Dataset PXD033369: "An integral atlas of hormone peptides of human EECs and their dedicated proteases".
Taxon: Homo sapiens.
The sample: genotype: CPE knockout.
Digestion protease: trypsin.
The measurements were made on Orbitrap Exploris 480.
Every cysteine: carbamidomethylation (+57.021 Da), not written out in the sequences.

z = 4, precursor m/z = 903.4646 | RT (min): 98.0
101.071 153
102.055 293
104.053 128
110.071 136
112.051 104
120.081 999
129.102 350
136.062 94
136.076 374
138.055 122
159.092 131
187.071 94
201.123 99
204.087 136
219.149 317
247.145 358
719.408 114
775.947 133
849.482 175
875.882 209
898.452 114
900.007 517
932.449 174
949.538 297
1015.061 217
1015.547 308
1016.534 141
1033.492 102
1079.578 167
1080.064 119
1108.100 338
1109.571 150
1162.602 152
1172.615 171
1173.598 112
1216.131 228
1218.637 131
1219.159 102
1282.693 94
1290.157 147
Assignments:
| m/z | ion |
|---|---|
| 719.408 | y12++ |
| 775.947 | y13++ |
| 849.482 | y14++ |
| 900.007 | y15++ |
| 949.538 | y16++ |
| 1015.061 | y17++ |
| 1079.578 | y18++ |
| 1108.100 | y19++ |
| 1172.615 | y20++ |
| 1216.131 | y21++ |
| 247.145 | b2+ |
| 932.449 | b9+ |
| 1033.492 | b10+ |
| 129.102 | y1-H2O+ |
| 219.149 | a2+ |
| 187.071 | internal EG |
| 201.123 | internal VT |
| 102.055 | immonium E |
| 104.053 | immonium M |
| 110.071 | immonium H |
| 120.081 | immonium F |
| 159.092 | immonium W |
Suggested sequence: VFIEGADAETFSEGEMVTFINWGNLNITKIHK
Confidence in the match: 90%
Modifications: none; Elemental formula: C164H248N40O50S; Calculated mass: 3609.7814 Da; Precursor error: +13.3 ppm; Share of listed intensity explained: 67%; Bonds covered: 13 of 31; Protein's organism: Homo sapiens; Neutral mass: 3609.829 Da; Order taken from the database: V1-F2, I3-E9, N21-K32